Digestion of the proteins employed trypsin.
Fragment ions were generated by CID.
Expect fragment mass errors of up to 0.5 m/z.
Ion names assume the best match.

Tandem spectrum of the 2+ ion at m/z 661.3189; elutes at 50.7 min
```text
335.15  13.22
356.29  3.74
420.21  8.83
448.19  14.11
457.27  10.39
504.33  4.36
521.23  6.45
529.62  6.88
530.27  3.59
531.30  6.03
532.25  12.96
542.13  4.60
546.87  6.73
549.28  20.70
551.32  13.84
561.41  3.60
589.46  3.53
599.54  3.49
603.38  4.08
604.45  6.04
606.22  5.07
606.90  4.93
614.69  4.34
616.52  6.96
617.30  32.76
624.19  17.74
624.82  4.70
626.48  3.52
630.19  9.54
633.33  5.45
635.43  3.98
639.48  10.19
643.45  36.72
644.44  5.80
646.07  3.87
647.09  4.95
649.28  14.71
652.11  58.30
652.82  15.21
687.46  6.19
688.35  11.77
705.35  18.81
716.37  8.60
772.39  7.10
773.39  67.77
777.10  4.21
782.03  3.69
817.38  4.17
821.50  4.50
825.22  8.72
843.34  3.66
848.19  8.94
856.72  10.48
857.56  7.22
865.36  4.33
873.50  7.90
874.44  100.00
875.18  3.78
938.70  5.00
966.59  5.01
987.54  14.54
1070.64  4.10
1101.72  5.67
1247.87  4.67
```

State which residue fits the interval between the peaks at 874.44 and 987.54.
That is a gap of 113.10, so it matches leucine or isoleucine (L/I) (residue mass 113.08).

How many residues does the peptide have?
12 residues in total.

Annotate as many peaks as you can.
335.15: b3+ | 356.29: y3+ | 420.21: a4+ | 448.19: b4+ | 457.27: y4+ | 521.23: a5+ | 531.30: b5-H2O+ | 532.25: b5-NH3+ | 549.28: b5+ | 551.32: y10++ | 606.22: b6+ | 617.30: y5+ | 652.11: precursor-H2O++ | 687.46: b7-H2O+ | 688.35: b7-NH3+ | 705.35: b7+ | 716.37: y6+ | 773.39: y7+ | 865.36: b8+ | 874.44: y8+ | 966.59: b9+ | 987.54: y9+

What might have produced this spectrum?
GYNITGVC[Carbamidomethyl]TSNK[Label:13C(6)15N(2)] (almost certain)

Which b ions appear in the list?
b3, b4, b5, b6, b7, b8 and b9.

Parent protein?
Ribose-5-phosphate isomerase A (rpiA, P66694), residues 48 to 59.